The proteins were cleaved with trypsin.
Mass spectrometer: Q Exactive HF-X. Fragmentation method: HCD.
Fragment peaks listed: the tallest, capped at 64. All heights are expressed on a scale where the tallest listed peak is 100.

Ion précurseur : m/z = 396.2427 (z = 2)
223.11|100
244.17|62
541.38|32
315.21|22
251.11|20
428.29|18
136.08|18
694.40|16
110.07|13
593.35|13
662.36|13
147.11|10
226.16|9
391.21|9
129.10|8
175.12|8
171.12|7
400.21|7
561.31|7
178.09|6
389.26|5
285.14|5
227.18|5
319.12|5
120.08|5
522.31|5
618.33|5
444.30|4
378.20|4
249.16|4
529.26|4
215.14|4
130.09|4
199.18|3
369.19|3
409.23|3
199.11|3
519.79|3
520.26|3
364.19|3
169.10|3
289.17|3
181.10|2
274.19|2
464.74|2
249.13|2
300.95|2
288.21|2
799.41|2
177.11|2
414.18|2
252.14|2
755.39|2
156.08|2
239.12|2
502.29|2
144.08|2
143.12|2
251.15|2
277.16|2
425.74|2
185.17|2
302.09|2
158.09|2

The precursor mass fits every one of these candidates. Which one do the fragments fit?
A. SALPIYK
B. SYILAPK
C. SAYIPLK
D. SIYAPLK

SYILAPK, choice B. A count of matched b and y ions gives 1 for A, 7 for B, 1 for C and 3 for D.

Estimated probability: 0.99
Marked peaks:
- 129.10: y1-H2O
- 130.09: y1-NH3
- 136.08: imm(Y)
- 147.11: y1
- 169.10: internal AP
- 199.18: internal IL-CO
- 223.11: a2
- 226.16: y2-H2O
- 227.18: internal IL
- 244.17: y2
- 249.16: internal YI-CO
- 251.11: b2
- 277.16: internal YI
- 315.21: y3
- 364.19: b3
- 428.29: y4
- 541.38: y5